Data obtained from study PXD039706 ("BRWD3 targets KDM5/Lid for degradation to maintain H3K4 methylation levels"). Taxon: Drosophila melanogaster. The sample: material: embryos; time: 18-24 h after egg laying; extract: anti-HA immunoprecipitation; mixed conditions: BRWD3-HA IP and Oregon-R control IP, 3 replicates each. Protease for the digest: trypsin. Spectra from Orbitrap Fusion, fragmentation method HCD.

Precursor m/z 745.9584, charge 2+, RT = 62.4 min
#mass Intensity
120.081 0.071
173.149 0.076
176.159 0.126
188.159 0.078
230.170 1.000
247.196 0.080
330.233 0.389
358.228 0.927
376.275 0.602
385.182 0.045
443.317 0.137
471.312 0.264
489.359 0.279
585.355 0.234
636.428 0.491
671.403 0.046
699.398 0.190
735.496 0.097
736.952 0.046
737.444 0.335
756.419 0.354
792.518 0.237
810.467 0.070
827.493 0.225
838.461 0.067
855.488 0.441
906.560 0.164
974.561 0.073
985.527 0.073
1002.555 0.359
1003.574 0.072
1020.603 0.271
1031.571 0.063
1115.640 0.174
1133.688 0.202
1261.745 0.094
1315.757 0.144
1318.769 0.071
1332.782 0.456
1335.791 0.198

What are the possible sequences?
(tmt)-QINNGVFIK(tmt)
Assignment confidence: secure
Other possibilities: none found

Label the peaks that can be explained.
120.08 [immonium F], 230.17 [whole tag], 330.23 [a1], 358.23 [b1], 376.28 [y1], 385.18 [int(NNGV)], 443.32 [a2], 471.31 [b2], 489.36 [y2], 585.36 [b3], 636.43 [y3], 671.40 [a4], 699.40 [b4], 735.50 [y4], 736.95 [precursor-H2O²⁺], 737.44 [precursor-NH3²⁺], 756.42 [b5], 792.52 [y5], 827.49 [a6], 838.46 [b6-NH3], 855.49 [b6], 906.56 [y6], 974.56 [a7], 985.53 [b7-NH3], 1002.56 [b7], 1003.57 [y7-NH3], 1020.60 [y7], 1115.64 [b8], 1133.69 [y8]

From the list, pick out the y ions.
y1, y2, y3, y4, y5, y6, y7 and y8.